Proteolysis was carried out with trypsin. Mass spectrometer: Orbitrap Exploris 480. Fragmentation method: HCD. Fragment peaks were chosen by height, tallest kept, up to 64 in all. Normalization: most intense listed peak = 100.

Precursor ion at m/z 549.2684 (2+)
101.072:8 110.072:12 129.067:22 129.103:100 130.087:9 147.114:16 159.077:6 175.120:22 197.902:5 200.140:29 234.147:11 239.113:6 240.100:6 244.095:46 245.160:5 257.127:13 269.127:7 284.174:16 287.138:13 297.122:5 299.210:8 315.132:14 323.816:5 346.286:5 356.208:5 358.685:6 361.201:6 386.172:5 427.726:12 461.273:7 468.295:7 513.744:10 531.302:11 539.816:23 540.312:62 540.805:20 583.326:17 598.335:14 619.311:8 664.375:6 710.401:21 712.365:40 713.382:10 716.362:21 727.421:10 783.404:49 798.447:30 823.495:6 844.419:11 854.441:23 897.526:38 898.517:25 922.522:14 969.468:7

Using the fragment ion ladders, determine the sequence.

The precursor m/z of 549.2684 at charge 2+ translates to a neutral mass of 1096.522 Da.

y ions read from the C-terminal end; the starting point is water plus a proton (19.018):
y1 147.114: +128.096 = K
y2 284.174: +137.060 = H
y4 468.295: +184.121 = a gap that fits A + L/I (order open)
y5 583.326: +115.031 = D
y6 712.365: +129.039 = E
y7 783.404: +71.039 = A
y8 854.441: +71.037 = A
y9 969.468: +115.027 = D
Last y ion to MH+: 128.06 = a gap that fits Q, or A + G (order open)

For the b series, read from the N-terminus and start from a proton (1.007):
b? 129.067: +128.060 = a gap that fits Q, or A + G (order open)
b? 244.095: +115.028 = D
b? 315.132: +71.037 = A
b? 386.172: +71.040 = A

The steps fix [128.060 Da]DAAED[184.121 Da]HK, where a mass stands for residues that they leave open.

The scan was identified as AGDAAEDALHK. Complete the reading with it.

128.060 Da is AG, whose residues add up to 128.059.
184.121 Da is AL, whose residues add up to 184.121.
Calculated mass 1096.515 Da; observed 1096.522 Da.

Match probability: 99%
Peak labels: 101.072 is a(2) | 110.072 is imm H | 129.067 is b(2) | 129.103 is y(1)-H2O | 130.087 is y(1)-NH3 | 147.114 is y(1) | 244.095 is b(3) | 284.174 is y(2) | 287.138 is a(4) | 297.122 is b(4)-H2O | 315.132 is b(4) | 386.172 is b(5) | 427.726 is y(8)(2+) | 468.295 is y(4) | 513.744 is y(10)(2+) | 583.326 is y(5) | 712.365 is y(6) | 783.404 is y(7) | 854.441 is y(8) | 969.468 is y(9)